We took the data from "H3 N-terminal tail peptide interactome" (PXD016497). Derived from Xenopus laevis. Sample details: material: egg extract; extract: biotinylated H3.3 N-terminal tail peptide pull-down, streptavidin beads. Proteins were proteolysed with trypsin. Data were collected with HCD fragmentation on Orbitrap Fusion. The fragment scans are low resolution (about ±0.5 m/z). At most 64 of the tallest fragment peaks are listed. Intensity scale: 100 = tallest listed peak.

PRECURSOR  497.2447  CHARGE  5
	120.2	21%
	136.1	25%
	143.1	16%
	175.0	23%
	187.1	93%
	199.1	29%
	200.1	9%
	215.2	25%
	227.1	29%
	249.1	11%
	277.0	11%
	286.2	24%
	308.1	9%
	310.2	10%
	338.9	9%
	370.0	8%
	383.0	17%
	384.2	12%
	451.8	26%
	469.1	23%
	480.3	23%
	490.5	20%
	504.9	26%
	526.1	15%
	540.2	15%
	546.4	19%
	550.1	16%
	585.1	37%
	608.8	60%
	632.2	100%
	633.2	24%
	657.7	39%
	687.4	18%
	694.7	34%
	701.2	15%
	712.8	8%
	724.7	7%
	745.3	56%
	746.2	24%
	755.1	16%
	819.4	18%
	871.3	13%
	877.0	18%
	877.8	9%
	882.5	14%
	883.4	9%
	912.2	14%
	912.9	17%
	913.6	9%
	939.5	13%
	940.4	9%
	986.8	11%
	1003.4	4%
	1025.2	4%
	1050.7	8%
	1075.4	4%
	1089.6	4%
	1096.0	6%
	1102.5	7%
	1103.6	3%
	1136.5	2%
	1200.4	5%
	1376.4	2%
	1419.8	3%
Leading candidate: TLAPEFADELRHYGHIYMYR
Confidence in the match: 99%
Competing matches: none close
Elemental formula: C114H164N30O31S
Mass error: -1.1 ppm
Matched intensity: 63%
Backbone bonds with an ion: 15 of 19
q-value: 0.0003
Precursor neutral mass: 2481.187 Da
Order not shown by the fragments: T1-L2, L10-H12, M18-Y19
Matched peaks: 120.2 immonium F | 136.1 immonium Y | 175.0 y1+ | 187.1 a2+ | 215.2 b2+ | 286.2 b3+ | 383.0 b4+ | 469.1 y3+ | 585.1 y13+++ | 608.8 y14+++ | 632.2 y4+ | 633.2 y4+ isotope | 657.7 y15+++ | 694.7 y16-H2O+++ | 745.3 y5+ | 746.2 y5+ isotope | 755.1 y11++ | 819.4 y12++ | 877.0 y13++ | 882.5 y6+ | 883.4 y6+ isotope | 912.9 y14++ | 939.5 y7+ | 940.4 y7+ isotope | 1050.7 y16++ | 1102.5 y8+ | 1103.6 y8+ isotope